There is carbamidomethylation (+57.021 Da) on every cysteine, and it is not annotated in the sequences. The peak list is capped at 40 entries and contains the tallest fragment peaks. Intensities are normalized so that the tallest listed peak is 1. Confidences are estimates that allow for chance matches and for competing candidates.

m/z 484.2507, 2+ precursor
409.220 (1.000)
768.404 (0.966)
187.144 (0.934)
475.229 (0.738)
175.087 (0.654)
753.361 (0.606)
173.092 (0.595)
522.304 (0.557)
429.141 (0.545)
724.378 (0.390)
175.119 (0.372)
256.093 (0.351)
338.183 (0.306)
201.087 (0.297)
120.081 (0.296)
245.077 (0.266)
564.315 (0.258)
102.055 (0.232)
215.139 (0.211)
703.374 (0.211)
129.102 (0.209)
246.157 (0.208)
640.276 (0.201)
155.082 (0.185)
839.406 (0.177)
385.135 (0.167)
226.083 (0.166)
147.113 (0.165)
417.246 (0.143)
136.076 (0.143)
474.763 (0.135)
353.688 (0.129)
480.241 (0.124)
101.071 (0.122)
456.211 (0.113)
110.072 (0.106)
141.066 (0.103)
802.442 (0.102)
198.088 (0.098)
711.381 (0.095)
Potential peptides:
1. TIICFADK | confident
Calculated monoisotopic mass: 966.4845 Da
Explained intensity: 22%
Cleavages seen: 4 of 7
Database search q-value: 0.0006
Species: Vibrio cholerae
Measured neutral mass: 966.487 Da
Order not fixed by the main ion series: T1-I2, F5-D7
Labelled peaks: 187.144 a2 | 753.361 y6 | 120.081 imm F | 215.139 b2 | 129.102 y1-18 | 640.276 y5 | 147.113 y1 | 480.241 y4
Another precursor seems to contribute: AEGFFNGVK [z=2] - 201.087 b2 | 417.246 y4 | 564.315 y5 | 711.381 y6 | 768.404 y7

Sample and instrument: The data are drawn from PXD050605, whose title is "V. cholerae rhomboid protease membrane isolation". Source organism: Vibrio cholerae O1 biovar El Tor str. N16961. The sample: strain: N16961; material: membrane fraction; fraction: gel band 10. Peptides were produced with trypsin as the protease. Acquisition was done on Orbitrap Fusion Lumos.